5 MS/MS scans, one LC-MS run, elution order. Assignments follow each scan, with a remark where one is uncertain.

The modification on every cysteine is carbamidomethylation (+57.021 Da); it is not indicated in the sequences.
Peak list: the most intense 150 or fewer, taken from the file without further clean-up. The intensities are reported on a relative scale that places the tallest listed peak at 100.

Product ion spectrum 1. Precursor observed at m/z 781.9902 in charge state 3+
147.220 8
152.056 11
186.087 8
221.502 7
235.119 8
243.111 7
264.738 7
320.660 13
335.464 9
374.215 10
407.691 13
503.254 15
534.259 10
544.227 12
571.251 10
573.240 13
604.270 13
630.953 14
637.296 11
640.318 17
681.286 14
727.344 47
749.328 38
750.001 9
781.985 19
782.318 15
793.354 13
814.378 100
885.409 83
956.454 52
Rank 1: (-17.03)-QSGT(+79.97)PHAETSSGGQAASSHEQAR 0.40; (-17.03)-QSGTPHAETSS(+79.97)GGQAASSHEQAR 0.15; (-17.03)-QSGTPHAETS(+79.97)SGGQAASSHEQAR 0.15; (-17.03)-QS(+79.97)GTPHAETSSGGQAASSHEQAR 0.10
Localization is not certain.
Peak annotations for the leading candidate: 814.378 = y7, 885.409 = y8, 956.454 = y9, 727.344 = y6, 749.328 = prec-H3PO4+++, 781.985 = prec+++, 640.318 = y5, 782.318 = prec+++ iso1, 503.254 = y4, 681.286 = b15-H3PO4++, 793.354 = y16-NH3++, 407.691 = y7++, 320.660 = y5++, 573.240 = b6-H3PO4, 374.215 = y3, 186.087 = internal GQ, 235.119 = internal PH

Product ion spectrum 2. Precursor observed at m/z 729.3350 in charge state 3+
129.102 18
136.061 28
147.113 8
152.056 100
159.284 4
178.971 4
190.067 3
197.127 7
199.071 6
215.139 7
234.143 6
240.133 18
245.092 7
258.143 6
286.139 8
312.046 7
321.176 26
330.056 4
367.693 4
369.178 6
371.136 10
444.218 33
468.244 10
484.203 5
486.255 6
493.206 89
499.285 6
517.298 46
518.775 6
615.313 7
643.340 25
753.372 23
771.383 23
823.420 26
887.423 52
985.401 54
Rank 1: EKEVDGLLTSEPM(+15.99)GS(+79.97)PVSSK 0.90
Peak annotations: 493.206 = y9++, 985.401 = y9, 887.423 = y9-H3PO4, 517.298 = y5, 444.218 = y9-H3PO4++, 321.176 = y3, 643.340 = y7-H3PO4, 753.372 = b7-H2O, 771.383 = b7, 129.102 = y1-H2O, 240.133 = b2-H2O, 468.244 = b4-H2O, 286.139 = internal DGL, 147.113 = y1, 215.139 = internal LT, 245.092 = internal PM(+15.99), 197.127 = internal PV, 486.255 = b4, 499.285 = y5-H2O, 258.143 = b2, 234.143 = y2, 369.178 = b3-H2O, 484.203 = y9-H2O++

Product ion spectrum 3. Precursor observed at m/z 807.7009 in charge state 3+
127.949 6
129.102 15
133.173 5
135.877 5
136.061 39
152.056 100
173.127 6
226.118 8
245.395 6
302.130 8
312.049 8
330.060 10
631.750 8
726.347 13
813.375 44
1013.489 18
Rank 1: AATEALGEKS(+79.97)PDSATVSGYDIMK 0.45; AATEALGEKSPDS(+79.97)ATVSGYDIMK 0.05; AAT(+79.97)EALGEKSPDSATVSGYDIMK 0.05
Localization is not certain.
Peak annotations for the leading candidate: 813.375 = y7, 1013.489 = y9, 129.102 = y1-H2O, 726.347 = y6, 226.118 = b3-H2O

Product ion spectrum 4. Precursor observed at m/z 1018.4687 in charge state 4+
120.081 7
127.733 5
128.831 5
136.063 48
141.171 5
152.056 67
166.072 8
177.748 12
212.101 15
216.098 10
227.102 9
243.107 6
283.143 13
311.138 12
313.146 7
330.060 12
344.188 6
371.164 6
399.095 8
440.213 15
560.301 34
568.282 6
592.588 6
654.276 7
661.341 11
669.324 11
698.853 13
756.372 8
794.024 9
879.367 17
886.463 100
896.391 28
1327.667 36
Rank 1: FYSQQNQPNLDTQSGPESLLNSQS(+79.97)PESKPQTPSQTK 0.55
Peak annotations: 886.463 = y8, 1327.667 = y12, 560.301 = y5, 896.391 = b7, 879.367 = b7-NH3, 440.213 = internal PNLD, 212.101 = internal PN, 698.853 = y13-H3PO4++, 283.143 = a2, 311.138 = b2, 661.341 = y6, 216.098 = internal SQ, 227.102 = internal PE, 120.081 = immonium F, 654.276 = b5, 371.164 = internal QQN, 243.107 = internal QN

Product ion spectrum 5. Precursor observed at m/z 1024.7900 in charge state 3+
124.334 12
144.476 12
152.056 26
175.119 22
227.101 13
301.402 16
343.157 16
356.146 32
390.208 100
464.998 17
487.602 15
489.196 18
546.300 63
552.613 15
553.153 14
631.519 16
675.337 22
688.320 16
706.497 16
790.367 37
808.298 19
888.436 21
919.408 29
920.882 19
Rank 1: VLDNYLTS(+79.97)PLPEEVDETSAEDEGVSQR 0.30; VLDNYLTSPLPEEVDETS(+79.97)AEDEGVSQR 0.25; VLDNYLTSPLPEEVDET(+79.97)SAEDEGVSQR 0.20; VLDNYLT(+79.97)SPLPEEVDETSAEDEGVSQR 0.05
Localization is not certain.
Peak annotations for the leading candidate: 390.208 = y3, 546.300 = y5, 790.367 = y7, 356.146 = internal PEE, 919.408 = y8, 675.337 = y6, 175.119 = y1, 888.436 = b8-H3PO4, 227.101 = internal PE

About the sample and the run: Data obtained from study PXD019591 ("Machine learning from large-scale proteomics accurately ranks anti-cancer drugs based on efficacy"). organism=Homo sapiens. The digest was prepared with trypsin. Mass spectrometer: Q Exactive Plus.